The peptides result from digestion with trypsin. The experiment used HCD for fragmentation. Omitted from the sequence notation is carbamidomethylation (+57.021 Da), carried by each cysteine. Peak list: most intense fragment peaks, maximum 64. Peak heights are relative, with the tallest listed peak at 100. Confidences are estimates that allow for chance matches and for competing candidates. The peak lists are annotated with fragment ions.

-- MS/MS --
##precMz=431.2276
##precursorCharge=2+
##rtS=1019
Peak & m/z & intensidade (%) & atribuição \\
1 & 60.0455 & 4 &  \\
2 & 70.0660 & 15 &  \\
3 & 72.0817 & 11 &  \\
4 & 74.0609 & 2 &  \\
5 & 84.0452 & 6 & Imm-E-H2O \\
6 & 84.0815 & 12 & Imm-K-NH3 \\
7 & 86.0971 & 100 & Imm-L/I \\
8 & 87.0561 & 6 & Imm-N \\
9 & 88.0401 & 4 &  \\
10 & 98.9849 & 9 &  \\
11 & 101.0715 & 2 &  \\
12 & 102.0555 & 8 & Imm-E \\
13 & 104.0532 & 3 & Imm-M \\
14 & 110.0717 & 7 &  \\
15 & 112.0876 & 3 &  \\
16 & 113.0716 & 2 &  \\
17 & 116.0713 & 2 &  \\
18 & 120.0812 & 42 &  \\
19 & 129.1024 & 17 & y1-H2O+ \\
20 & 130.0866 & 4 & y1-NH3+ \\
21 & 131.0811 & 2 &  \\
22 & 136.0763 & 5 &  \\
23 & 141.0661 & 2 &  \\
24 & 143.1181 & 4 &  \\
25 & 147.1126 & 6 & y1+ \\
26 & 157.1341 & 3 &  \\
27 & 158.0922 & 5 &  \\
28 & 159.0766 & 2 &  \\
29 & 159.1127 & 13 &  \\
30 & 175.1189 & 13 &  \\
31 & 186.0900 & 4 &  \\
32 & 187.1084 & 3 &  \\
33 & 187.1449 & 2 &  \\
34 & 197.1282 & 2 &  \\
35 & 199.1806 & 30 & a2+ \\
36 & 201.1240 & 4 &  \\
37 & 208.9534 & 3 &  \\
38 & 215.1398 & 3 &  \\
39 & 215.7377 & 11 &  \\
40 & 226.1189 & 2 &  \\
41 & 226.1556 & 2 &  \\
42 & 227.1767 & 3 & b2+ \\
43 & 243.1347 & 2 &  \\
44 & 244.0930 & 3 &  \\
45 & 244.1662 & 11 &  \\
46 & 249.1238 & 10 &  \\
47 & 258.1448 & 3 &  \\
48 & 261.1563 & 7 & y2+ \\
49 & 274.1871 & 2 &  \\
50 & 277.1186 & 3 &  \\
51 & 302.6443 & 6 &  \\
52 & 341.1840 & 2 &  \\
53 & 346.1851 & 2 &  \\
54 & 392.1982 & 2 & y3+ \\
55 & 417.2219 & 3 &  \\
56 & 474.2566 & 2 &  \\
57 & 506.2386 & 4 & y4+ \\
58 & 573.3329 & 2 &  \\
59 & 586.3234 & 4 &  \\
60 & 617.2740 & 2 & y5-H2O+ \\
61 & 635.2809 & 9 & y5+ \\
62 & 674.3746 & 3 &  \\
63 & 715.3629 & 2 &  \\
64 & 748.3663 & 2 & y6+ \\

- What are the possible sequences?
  {"LIENMNK": "secure"}